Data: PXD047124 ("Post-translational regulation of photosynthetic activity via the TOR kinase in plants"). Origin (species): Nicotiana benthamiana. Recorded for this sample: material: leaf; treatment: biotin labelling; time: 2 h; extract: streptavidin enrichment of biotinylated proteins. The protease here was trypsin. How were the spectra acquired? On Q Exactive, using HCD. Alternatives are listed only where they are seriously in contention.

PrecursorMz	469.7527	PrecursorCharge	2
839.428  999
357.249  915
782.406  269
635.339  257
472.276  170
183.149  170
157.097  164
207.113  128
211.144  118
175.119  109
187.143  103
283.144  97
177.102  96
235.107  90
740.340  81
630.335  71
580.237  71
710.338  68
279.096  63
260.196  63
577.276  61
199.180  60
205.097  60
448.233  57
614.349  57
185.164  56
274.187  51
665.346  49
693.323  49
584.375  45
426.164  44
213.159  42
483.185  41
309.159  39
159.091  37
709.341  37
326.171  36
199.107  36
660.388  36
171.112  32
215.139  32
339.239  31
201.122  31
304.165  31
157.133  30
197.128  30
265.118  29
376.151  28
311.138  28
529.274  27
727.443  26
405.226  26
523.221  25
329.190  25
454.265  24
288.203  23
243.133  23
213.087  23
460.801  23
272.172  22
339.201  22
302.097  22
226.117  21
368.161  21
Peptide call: VGFYDPIK (confidence 0.99)
Theoretical neutral mass: 937.4909 Da
Mass error: -0.1 ppm
Explained intensity: 67%
Cleavages seen: 6 of 7
From protein: Small ribosomal subunit protein bS16c (rps16, Q3C1G1)
Residues: 36-43
Measured neutral mass: 937.491 Da
Interpreted peaks: 839.428 -> y7; 357.249 -> y3; 782.406 -> y6; 635.339 -> y5; 472.276 -> y4; 183.149 -> PI-CO internal; 157.097 -> b2; 211.144 -> PI internal; 283.144 -> FY-CO internal; 177.102 -> GF-CO internal; 279.096 -> YD internal; 260.196 -> y2; 205.097 -> GF internal; 426.164 -> FYD internal; 483.185 -> GFYD internal; 326.171 -> DPI internal; 339.239 -> y3-H2O; 304.165 -> b3; 376.151 -> YDP internal; 311.138 -> FY internal; 523.221 -> FYDP internal; 454.265 -> y4-H2O; 213.087 -> DP internal; 368.161 -> GFY internal